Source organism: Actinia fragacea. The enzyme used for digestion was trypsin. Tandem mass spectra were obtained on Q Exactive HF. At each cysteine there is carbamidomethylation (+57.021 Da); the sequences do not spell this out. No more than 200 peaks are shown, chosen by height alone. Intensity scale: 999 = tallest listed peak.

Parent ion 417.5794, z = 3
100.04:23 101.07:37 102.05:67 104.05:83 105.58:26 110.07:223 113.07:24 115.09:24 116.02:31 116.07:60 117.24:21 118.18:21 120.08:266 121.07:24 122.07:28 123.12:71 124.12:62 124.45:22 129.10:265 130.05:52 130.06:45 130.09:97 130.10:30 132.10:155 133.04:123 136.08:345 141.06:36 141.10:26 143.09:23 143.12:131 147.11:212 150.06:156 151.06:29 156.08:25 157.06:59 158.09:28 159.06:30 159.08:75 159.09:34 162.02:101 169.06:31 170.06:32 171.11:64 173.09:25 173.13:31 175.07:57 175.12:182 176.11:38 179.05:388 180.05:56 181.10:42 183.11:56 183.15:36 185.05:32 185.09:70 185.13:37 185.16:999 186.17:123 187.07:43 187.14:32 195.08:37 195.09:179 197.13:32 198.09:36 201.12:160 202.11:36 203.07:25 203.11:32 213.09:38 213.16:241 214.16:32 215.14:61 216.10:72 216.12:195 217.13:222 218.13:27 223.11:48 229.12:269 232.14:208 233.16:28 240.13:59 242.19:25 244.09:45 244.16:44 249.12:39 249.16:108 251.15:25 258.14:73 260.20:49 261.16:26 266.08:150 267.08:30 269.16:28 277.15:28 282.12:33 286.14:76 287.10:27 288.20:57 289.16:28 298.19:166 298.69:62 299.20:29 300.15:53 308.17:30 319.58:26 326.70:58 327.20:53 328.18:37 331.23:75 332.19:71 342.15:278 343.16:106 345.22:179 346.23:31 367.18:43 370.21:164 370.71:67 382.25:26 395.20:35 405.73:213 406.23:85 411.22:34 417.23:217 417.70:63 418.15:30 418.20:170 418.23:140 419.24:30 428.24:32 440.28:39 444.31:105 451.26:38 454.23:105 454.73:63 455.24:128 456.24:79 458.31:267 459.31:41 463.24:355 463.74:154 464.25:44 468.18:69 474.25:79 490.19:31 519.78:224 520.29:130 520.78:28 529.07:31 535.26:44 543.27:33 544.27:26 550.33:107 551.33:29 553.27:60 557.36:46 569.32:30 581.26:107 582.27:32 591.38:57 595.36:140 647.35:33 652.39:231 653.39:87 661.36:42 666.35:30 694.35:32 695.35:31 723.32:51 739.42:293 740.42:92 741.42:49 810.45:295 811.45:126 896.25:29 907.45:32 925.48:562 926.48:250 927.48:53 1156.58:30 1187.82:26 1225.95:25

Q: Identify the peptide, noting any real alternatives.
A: IVIDASGHLLGR
Reliability: very strong, 99%

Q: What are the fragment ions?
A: imm H 110.07, int. AS-H2O 141.06, int. LG-CO 143.12, y1-NH3 158.09, int. AS 159.08, int. LG 171.11, y1 175.12, a2 185.16, a2 M+1 186.17, int. DA 187.07, int. GH 195.09, int. ASG-H2O 198.09, int. ID-CO 201.12, b2 213.16, b2 M+1 214.16, int. ASG 216.10, int. ID 229.12, y2 232.14, int. HL 251.15, int. SGH 282.12, y5^2+ 298.19, y5^2+ M+1 298.69, int. IDA 300.15, int. GHL 308.17, y6^2+ 326.70, int. VID 328.18, y3 345.22, y3 M+1 346.23, y7^2+ 370.21, y7^2+ M+1 370.71, int. SGHL 395.20, y8^2+ 405.73, y8^2+ M+1 406.23, y4 458.31, y4 M+1 459.31, y9^2+ 463.24, y9^2+ M+1 463.74, y9^2+ M+2 464.25, y10^2+ 519.78, y10^2+ M+1 520.29, y10^2+ M+2 520.78, y11^2+ 569.32, y5 595.36, y6 652.39, y6 M+1 653.39, y7 739.42, y7 M+1 740.42, y7 M+2 741.42, y8 810.45, y8 M+1 811.45, y9 925.48, y9 M+1 926.48, y9 M+2 927.48